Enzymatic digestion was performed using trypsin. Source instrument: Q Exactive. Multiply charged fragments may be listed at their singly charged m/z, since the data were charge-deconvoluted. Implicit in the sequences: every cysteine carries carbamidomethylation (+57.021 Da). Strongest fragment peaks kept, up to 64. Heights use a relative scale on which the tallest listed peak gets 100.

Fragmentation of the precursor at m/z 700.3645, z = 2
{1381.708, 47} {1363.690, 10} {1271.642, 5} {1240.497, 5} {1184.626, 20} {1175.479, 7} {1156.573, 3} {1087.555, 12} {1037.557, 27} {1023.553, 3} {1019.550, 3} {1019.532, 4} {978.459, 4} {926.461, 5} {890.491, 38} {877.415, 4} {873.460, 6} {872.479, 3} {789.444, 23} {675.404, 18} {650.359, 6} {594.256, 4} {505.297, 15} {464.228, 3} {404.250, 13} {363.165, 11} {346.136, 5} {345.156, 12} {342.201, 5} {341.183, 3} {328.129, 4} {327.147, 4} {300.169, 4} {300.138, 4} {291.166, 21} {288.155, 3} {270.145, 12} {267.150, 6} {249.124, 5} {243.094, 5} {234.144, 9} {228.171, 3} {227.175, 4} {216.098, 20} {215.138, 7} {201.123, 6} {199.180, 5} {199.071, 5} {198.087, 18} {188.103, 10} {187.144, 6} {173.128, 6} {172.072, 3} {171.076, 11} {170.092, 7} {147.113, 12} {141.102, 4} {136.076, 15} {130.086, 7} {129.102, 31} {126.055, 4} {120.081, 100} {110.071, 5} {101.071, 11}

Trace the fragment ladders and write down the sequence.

Precursor at m/z 700.3645 and 2+, hence neutral mass 1398.714 Da.

Start at 19.018 (water plus a proton) and follow the y series from the C-terminus:
y1 147.113: +128.095 = K
y2 234.144: +87.031 = S
y3 291.166: +57.022 = G
y4 404.250: +113.084 = L/I
y5 505.297: +101.047 = T
y7 675.404: +170.107 = a gap that fits A + V, or G + L/I (order open)
y8 789.444: +114.040 = N
y9 890.491: +101.047 = T
y10 1037.557: +147.066 = F
y11 1184.626: +147.069 = F
MH+ exceeds the last y ion by 215.10, corresponding to a gap that fits N + T, or Q + S (order open)

Starting from a proton (1.007), the b series reads from the N-terminus:
b2 216.098: +215.091 = a gap that fits N + T, or Q + S (order open)
b3 363.165: +147.067 = F

That gives <215.091>FFTN<170.107>TLGSK; these steps do not settle the rest. Each L may be isoleucine.

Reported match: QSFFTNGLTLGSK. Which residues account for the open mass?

- QS: calculated 215.091, observed 215.091
- GL: calculated 170.106, observed 170.107
Total: 1398.714 Da calculated, 1398.714 Da from the precursor.

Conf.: 99%
Annotation:
120.081,immonium F
890.491,y9
129.102,y1-H2O
1037.557,y10
789.444,y8
291.166,y3
1184.626,y11
216.098,b2
198.087,b2-H2O
675.404,y7
505.297,y5
404.250,y4
147.113,y1
345.156,b3-H2O
363.165,b3
101.071,a1
188.103,a2
234.144,y2
130.086,y1-NH3
215.138,internal-LT
187.144,internal-LT-CO
873.460,y9-NH3
199.071,b2-NH3
346.136,b3-NH3
249.124,internal-FT
978.459,b9-H2O
594.256,b5-NH3
877.415,b8-H2O
1019.550,y10-H2O
872.479,y9-H2O
172.072,internal-NG